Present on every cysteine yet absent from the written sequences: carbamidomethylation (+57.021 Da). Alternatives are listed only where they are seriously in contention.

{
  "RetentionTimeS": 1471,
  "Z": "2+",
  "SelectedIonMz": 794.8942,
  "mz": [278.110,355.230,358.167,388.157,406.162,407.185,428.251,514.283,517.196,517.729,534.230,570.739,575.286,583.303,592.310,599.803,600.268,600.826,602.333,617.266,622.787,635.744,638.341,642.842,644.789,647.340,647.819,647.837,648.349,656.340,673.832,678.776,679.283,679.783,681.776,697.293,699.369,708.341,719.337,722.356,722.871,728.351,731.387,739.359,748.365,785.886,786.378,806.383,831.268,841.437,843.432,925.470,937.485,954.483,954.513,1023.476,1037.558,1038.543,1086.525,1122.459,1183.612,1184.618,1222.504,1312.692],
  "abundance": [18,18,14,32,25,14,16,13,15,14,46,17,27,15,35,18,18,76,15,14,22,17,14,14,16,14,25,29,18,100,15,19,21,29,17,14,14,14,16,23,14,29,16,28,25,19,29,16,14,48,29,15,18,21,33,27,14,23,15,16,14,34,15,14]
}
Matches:
1) LLQDKDQLTQQMQ | very high
Elemental formula: C66H113N19O24S | Calculated mass: 1587.7927 Da | Matched intensity: 40% | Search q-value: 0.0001 | Observed mass: 1587.774 Da | Order taken from the database: L1-Q3, D4-Q7, M12-Q13
Fragment assignments:
y2: 278.110
b3: 355.230
int TQQ: 358.167
y3-H2O: 388.157
y4-NH3: 517.196
y4: 534.230
b10-H2O²⁺: 583.303
b10²⁺: 592.310
y5-H2O: 617.266
b11-H2O²⁺: 647.340
b11-NH3²⁺: 647.837
b11²⁺: 656.340
y6: 748.365
prec-H2O²⁺: 785.886
prec-NH3²⁺: 786.378
b7: 841.437
b8-NH3: 937.485
b8: 954.513
b9-H2O: 1037.558
b9-NH3: 1038.543
b10: 1183.612

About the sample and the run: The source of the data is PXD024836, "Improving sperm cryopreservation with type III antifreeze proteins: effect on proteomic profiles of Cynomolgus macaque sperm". Sample conditions: organism: Macaca fascicularis; material: sperm. Digestion protease: trypsin. Data acquired on timsTOF Pro.